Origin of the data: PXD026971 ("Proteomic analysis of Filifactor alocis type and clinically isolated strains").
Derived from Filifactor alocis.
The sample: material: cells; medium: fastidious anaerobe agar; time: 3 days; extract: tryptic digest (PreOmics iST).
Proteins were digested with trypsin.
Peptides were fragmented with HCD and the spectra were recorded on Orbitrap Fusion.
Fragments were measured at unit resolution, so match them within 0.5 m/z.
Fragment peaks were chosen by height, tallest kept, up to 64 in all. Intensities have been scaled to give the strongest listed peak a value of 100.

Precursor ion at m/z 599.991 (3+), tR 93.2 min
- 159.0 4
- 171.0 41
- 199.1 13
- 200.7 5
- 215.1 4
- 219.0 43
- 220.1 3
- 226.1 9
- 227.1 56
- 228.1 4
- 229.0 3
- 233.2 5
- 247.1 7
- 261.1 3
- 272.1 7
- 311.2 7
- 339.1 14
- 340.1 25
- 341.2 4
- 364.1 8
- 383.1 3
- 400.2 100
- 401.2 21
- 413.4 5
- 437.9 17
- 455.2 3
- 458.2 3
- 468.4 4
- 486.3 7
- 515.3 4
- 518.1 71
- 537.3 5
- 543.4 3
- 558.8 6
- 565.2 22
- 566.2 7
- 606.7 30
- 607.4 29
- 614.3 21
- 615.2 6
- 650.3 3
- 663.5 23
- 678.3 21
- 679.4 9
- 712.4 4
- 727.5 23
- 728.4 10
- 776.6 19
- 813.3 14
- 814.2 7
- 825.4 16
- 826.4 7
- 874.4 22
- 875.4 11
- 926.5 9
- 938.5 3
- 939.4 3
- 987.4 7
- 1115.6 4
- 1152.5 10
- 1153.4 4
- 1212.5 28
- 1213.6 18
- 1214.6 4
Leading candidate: DMPELPGAIFIVDPRK (0.99)
Modified residues: none
Elemental formula: C82H132N20O23S
Theoretical neutral mass: 1796.9495 Da
Share of listed intensity explained: 55%
Bond coverage: 10 of 15
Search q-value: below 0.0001
Observed mass: 1796.951 Da
Explained peaks:
  400.2 y3
  518.1 y14^3+
  219.0 a2
  606.7 y11^2+
  1212.5 y11
  663.5 y12^2+
  727.5 y6
  874.4 y7
  401.2 y3 isotope
  614.3 y5
  776.6 y14^2+
  1213.6 y11 isotope
  437.9 y7^2+
  875.4 y7 isotope
  728.4 y6 isotope
  364.1 y6^2+
  987.4 y8
  247.1 b2
  615.2 y5 isotope
  200.7 y3^2+
  1115.6 y10
  515.3 y4
  383.1 y3-NH3
  455.2 b4-H2O